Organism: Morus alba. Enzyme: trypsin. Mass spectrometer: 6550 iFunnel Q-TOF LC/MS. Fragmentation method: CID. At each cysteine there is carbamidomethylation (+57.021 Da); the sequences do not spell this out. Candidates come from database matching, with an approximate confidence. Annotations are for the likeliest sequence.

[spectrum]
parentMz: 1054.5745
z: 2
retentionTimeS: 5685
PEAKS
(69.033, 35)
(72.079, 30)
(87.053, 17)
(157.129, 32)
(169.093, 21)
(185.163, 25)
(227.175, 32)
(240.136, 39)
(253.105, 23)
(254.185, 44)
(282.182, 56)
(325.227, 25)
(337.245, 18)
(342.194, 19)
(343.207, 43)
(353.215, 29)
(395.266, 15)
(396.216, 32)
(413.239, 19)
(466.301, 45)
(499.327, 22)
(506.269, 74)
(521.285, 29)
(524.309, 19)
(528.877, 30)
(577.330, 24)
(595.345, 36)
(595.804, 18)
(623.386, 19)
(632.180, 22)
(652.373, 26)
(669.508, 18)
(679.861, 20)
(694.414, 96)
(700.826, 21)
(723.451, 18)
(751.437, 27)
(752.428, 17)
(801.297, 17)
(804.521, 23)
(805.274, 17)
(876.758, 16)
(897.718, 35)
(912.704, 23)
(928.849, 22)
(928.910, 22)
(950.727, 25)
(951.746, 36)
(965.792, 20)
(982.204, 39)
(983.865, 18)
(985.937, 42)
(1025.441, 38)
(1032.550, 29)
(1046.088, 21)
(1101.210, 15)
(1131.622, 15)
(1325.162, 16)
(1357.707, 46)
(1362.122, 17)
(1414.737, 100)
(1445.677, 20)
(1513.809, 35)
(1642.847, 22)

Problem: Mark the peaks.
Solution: y3 +PAR (343.207) | y4 +Y (506.269) | y9 (1032.550) | y10 +V (1131.622) | y12 +PE (1357.707) | y13 +G (1414.737) | y14 +V (1513.809) | y15 +E (1642.847) | b3 +APA (240.136) | b4 +I (353.215) | b5 +L (466.301) | b6 +E (595.345) | b7 +V (694.414) | b8 +G (751.437) | b6-H2O (577.330) | a4 (325.227) | internal PAI (282.182) | internal PAIL (395.266) | internal PAILE (524.309) | imm V (72.079)

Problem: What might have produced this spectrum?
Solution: APAILEVGPEVQVLADYPAR, probability 99%